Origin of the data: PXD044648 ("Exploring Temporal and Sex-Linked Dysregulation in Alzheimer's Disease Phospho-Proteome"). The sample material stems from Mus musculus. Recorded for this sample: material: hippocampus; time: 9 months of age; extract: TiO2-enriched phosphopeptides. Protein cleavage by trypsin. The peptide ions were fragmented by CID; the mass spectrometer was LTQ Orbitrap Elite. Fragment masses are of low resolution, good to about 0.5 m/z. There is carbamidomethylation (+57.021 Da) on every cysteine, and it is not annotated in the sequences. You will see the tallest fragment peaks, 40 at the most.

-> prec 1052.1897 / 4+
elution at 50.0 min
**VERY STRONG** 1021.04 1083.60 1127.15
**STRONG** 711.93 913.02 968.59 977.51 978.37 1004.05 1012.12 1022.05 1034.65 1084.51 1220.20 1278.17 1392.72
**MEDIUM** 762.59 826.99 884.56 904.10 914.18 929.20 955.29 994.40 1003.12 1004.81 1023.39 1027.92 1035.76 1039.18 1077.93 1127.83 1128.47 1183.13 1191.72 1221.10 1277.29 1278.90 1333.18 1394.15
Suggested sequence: HQPGQESTQQSDVTEDGESPEDPSGTEGQLS(ph)EEEKPEK [weak, 40%]; alternatively HQPGQESTQQSDVTEDGESPEDPS(ph)GTEGQLSEEEKPEK [very weak, 30%]; alternatively HQPGQESTQQSDVTEDGESPEDPSGT(ph)EGQLSEEEKPEK [very weak, 15%]
Protein: Seipin (Bscl2, Q9Z2E9) | Protein positions: 291-328 | Taxon: Mus musculus | Measured neutral mass: 4204.730 Da
Annotated peaks under the best match:
mz,ion
711.93,b13^2+
762.59,b14^2+
826.99,b15^2+
884.56,b16^2+
913.02,b17^2+ or y16^2+
977.51,b18^2+
1012.12,b19-H2O^2+
1021.04,b19^2+
1027.92,precursor-H3PO4^4+
1034.65,y19-H3PO4^2+
1083.60,y19^2+
1127.15,y20^2+
1191.72,y21^2+ or b22^2+
1220.20,y22^2+
1333.18,y24-H2O^2+
1392.72,y25^2+